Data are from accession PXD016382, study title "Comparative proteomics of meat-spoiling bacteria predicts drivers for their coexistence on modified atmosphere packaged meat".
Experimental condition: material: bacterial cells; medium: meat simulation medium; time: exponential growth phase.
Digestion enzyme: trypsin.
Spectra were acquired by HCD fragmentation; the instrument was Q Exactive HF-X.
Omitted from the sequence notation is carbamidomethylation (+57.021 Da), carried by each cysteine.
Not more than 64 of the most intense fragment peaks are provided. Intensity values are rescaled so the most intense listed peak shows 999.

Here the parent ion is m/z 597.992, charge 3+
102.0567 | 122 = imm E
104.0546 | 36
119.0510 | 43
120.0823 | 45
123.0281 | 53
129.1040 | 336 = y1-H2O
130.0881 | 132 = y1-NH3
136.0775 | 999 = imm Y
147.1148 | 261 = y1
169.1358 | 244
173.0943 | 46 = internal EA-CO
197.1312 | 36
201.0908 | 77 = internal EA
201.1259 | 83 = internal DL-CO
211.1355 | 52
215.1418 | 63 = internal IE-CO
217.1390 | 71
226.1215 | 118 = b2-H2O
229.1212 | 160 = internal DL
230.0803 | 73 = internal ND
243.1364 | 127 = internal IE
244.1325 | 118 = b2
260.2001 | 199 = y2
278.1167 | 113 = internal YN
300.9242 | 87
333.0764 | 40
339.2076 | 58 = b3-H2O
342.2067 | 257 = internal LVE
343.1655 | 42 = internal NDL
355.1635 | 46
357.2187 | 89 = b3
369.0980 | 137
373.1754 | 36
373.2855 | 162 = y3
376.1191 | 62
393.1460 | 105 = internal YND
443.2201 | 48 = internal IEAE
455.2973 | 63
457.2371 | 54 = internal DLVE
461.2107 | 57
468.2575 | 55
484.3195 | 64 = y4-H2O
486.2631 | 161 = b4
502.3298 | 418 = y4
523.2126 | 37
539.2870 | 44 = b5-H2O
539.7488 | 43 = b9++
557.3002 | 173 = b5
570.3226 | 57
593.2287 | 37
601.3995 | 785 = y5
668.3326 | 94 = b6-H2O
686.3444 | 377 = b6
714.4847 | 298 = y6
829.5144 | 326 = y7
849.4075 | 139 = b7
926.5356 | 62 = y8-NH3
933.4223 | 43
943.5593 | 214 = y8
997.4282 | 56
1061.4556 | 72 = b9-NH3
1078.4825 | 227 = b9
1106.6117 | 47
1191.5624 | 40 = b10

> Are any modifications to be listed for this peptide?
No, nothing to report.

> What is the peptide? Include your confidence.
DKIEAEYNDLVELIK [firm]